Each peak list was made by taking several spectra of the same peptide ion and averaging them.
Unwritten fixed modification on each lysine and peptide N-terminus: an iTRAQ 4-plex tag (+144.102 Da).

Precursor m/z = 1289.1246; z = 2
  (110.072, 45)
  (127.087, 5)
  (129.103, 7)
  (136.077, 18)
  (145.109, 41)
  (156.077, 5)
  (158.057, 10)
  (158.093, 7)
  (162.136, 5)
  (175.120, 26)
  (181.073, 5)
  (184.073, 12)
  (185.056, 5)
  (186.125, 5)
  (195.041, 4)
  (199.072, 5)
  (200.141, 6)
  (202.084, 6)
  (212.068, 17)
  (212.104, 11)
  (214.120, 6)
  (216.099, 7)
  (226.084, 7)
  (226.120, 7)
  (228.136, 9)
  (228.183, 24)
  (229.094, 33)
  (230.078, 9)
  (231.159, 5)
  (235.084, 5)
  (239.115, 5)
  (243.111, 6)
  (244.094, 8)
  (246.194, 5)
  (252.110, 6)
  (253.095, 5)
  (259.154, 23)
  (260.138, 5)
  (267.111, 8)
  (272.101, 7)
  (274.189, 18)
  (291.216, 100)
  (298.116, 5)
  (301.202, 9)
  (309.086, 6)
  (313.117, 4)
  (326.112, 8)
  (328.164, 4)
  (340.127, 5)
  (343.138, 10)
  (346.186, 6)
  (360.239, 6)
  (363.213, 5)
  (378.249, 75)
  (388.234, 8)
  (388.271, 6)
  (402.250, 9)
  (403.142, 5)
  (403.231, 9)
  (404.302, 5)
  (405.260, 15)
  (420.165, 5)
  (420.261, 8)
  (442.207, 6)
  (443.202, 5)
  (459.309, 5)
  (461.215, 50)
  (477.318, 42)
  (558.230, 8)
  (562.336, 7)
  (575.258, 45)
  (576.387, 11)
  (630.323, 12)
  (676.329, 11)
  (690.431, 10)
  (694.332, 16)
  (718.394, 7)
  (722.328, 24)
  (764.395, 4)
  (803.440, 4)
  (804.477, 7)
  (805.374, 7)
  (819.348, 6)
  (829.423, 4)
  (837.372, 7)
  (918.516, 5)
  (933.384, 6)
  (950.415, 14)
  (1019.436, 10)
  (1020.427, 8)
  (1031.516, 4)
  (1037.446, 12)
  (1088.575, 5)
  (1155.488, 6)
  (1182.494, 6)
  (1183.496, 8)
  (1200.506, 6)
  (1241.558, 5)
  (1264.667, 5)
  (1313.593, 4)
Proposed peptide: NSDNFNNSYITSSANNNVVSK
Certainty: secure
Not ruled out: none
Formula: C102[13C]6H169N31[15N]2O40
Residues the ladder does not order: T11-A14
Ions assigned: 136.077 is imm Y | 145.109 is cleaved tag | 184.073 is internal-NS-H2O | 186.125 is internal-NV-CO | 202.084 is internal-NS | 214.120 is internal-NV | 229.094 is internal-NN | 230.078 is internal-DN | 231.159 is a1 | 259.154 is b1 | 274.189 is y1-NH3 | 291.216 is y1 | 328.164 is internal-NNV | 343.138 is internal-NNN | 346.186 is b2 | 360.239 is y2-H2O | 378.249 is y2 | 442.207 is internal-NNNV | 443.202 is b3-H2O | 459.309 is y3-H2O | 461.215 is b3 | 477.318 is y3 | 558.230 is b4-NH3 | 575.258 is b4 | 576.387 is y4 | 690.431 is y5 | 694.332 is a5 | 722.328 is b5 | 804.477 is y6 | 819.348 is b6-NH3 | 918.516 is y7 | 933.384 is b7-NH3 | 950.415 is b7 | 1019.436 is b8-H2O | 1020.427 is b8-NH3 | 1037.446 is b8 | 1182.494 is b9-H2O | 1183.496 is b9-H2O M+1 | 1200.506 is b9 | 1264.667 is y11 | 1313.593 is b10

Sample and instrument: Taxonomy: Plasmodium falciparum. For these spectra the fragmentation method was HCD.